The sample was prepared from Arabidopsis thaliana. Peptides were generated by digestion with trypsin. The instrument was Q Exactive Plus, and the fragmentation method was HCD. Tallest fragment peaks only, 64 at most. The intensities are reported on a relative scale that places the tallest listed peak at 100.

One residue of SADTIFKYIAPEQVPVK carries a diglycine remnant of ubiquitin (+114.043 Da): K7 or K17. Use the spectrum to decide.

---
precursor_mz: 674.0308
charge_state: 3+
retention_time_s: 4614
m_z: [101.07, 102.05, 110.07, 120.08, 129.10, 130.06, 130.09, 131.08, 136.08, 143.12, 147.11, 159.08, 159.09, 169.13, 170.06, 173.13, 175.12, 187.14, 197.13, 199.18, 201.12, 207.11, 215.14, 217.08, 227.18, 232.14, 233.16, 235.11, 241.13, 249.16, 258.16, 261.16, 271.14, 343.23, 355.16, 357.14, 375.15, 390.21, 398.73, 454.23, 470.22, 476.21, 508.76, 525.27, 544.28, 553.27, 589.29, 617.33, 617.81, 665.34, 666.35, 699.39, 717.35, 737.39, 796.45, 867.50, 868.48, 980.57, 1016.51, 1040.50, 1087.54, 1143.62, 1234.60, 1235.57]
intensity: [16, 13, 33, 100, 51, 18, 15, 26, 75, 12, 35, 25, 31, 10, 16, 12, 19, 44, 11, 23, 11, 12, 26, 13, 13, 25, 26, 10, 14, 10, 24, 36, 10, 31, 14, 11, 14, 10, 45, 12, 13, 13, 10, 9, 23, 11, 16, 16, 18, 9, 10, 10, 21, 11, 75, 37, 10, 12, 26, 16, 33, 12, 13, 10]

Putting the modification on K7 matches y7²⁺ at 398.73, y7 at 796.45 and y8 at 867.50; putting it on K17 does not. The answer is K7, corresponding to SADTIFK(+114.04)YIAPEQVPVK.

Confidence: very strong, 99%
Marked peaks: immonium Q (101.07), immonium E (102.05), immonium F (120.08), y1-H2O (129.10), y1-NH3 (130.09), a2 (131.08), immonium Y (136.08), y1 (147.11), b2 (159.08), internal-VP-CO (169.13), internal-TI-CO (187.14), internal-VP (197.13), internal-TI (215.14), internal-DT (217.08), internal-IF-CO (233.16), internal-IF (261.16), y3 (343.23), internal-PEQ (355.16), b4-H2O (357.14), b4 (375.15), internal-FK(+114.04) (390.21), y7²⁺ (398.73), internal-PEQV (454.23), b5-H2O (470.22), internal-FK(+114.04)Y (553.27), y6 (699.39), b12-NH3²⁺ (717.35), y7 (796.45), y8 (867.50), y9 (980.57), b8 (1040.50), y10 (1143.62)